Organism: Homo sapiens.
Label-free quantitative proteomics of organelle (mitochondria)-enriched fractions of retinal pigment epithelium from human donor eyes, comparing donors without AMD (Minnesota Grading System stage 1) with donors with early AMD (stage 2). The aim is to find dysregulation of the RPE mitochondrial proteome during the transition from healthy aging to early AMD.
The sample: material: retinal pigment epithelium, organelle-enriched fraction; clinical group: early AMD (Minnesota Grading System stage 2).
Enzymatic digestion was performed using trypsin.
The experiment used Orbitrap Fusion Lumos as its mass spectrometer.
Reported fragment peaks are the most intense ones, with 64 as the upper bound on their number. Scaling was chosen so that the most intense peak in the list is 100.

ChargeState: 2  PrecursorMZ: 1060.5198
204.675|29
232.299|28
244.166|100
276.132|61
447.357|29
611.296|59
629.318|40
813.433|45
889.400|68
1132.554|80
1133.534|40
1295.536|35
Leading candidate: FQISNNGQVPC[+57.0215]HFSFIPK
ID confidence: weak, 60%
Measured neutral mass: 2119.025 Da
Peak annotations: {"y2": 244.166, "y9": 1132.554, "b8": 889.400, "b2": 276.132}